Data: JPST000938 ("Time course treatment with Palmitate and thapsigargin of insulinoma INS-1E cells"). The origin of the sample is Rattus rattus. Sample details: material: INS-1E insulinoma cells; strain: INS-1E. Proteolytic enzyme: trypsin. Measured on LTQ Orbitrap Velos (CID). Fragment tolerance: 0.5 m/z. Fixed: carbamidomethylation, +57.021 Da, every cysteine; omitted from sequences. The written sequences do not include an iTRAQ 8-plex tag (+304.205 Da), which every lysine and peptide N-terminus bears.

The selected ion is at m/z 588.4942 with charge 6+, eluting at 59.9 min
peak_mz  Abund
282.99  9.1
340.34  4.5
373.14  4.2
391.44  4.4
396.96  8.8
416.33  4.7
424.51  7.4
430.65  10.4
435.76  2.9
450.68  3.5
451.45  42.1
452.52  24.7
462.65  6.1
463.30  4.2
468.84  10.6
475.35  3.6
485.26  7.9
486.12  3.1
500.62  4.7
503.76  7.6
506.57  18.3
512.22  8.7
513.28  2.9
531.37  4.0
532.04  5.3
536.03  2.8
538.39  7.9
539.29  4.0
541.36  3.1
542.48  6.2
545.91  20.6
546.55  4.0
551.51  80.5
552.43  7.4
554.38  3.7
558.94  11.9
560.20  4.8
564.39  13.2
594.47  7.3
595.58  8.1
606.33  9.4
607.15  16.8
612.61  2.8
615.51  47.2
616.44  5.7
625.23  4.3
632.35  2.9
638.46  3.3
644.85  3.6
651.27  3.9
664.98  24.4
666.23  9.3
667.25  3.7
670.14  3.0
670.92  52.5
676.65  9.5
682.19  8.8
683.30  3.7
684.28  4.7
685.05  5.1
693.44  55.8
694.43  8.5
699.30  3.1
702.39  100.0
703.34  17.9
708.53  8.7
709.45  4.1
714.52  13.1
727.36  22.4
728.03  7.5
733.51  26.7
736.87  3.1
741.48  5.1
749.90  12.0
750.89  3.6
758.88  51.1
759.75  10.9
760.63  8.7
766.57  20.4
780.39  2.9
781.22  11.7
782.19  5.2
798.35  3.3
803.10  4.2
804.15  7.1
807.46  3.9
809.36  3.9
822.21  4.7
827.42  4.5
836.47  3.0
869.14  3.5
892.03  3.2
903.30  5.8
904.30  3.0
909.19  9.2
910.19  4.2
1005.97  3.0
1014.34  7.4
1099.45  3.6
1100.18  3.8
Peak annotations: {"y1": 451.45, "y2": 564.39, "y2^2+": 282.99, "y3": 693.44, "y7^2+": 551.51, "y8^2+": 615.51, "y9^2+": 664.98, "b7^2+": 558.94, "b10^2+": 702.39, "b11^2+": 758.88, "y11^2+ or b11-H2O^2+": 749.90, "y3 13C": 694.43}
Candidates:
- IHISDVM(ox)ATDLPGLEDLGVQPTPLELK (confidence 99%)
PTMs: oxidation on M7; Chemical formula: C143[13C]14H261N37[15N]2O49S; Calculated monoisotopic mass: 3524.9261 Da; Backbone bonds with an ion: 9 of 26; Protein: NADH dehydrogenase [ubiquinone] 1 alpha subcomplex subunit 9, mitochondrial (Ndufa9, Q5BK63)